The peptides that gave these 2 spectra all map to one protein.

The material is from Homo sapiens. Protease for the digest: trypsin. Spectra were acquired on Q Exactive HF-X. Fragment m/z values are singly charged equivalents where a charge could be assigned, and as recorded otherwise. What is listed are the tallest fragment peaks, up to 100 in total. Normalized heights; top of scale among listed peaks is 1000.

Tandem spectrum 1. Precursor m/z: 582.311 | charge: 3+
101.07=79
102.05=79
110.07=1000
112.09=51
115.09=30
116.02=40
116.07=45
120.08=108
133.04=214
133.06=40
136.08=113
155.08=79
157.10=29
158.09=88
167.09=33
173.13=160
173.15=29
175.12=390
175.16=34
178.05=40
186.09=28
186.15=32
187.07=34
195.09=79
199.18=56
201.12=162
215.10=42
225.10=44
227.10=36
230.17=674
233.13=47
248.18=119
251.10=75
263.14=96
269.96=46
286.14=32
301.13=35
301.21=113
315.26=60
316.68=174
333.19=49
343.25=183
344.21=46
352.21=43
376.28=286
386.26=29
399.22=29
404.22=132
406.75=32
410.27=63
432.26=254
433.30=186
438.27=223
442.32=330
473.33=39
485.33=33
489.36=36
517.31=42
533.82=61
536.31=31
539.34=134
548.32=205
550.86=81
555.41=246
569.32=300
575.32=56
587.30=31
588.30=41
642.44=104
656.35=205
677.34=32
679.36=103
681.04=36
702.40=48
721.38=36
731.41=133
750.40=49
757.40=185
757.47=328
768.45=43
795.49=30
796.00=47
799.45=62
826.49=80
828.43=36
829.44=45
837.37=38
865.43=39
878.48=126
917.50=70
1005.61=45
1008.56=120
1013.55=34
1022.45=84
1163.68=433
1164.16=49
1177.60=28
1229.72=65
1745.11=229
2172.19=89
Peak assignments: 110.07 is immonium H, 112.09 is immonium R-NH3, 133.04 is immonium C(cam), 158.09 is y(1)-NH3, 175.12 is y(1), 230.17 is intact tag, 315.26 is a(1), 343.25 is b(1), 432.26 is y(4), 442.32 is b(2), 555.41 is b(3), 569.32 is y(5), 642.44 is b(4), 656.35 is y(6), 757.40 is y(7), 757.47 is b(5), 828.43 is y(8), 917.50 is b(6)
Sequences that fit:
#1 (+229.16)-LVLSDC(+57.02)ATSHGSLR (firm, 99%)

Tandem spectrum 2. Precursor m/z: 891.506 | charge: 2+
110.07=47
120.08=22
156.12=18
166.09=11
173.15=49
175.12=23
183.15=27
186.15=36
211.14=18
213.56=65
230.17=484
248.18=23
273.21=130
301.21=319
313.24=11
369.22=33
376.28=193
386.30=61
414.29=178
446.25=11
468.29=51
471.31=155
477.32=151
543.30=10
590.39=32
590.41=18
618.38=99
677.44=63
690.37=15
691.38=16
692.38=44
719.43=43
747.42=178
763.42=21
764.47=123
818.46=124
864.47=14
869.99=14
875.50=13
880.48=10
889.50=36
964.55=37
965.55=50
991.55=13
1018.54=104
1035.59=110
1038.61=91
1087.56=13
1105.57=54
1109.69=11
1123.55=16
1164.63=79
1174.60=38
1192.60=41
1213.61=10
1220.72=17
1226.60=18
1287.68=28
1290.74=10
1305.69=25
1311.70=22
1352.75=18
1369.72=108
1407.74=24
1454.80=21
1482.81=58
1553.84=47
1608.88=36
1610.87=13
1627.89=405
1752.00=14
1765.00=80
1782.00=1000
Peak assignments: 120.08 is immonium F, 230.17 is intact tag, 273.21 is a(1), 301.21 is b(1), 376.28 is y(1), 386.30 is a(2), 414.29 is b(2), 471.31 is b(3), 477.32 is y(2), 590.39 is a(4), 590.41 is y(3), 618.38 is b(4), 677.44 is y(4), 719.43 is a(5), 747.42 is b(5), 764.47 is y(5), 818.46 is b(6), 875.50 is y(6)-H2O, 889.50 is b(7), 964.55 is y(7), 1018.54 is b(8), 1035.59 is y(8), 1087.56 is b(9)-H2O, 1105.57 is b(9), 1164.63 is y(9), 1174.60 is b(10)-H2O, 1192.60 is b(10), 1287.68 is b(11)-H2O, 1305.69 is b(11), 1311.70 is y(10), 1782.00 is precursor
Sequences that fit:
#1 (+229.16)-ALGFEAAESSLTK(+229.16) (firm, 99%)

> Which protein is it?
BPI fold-containing family B member 1 (BPIFB1, Q8TDL5).

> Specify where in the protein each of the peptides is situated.
LVLSDCATSHGSLR (153-166), ALGFEAAESSLTK (453-465).

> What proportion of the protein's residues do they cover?
They cover 27 of 484 residues (6%).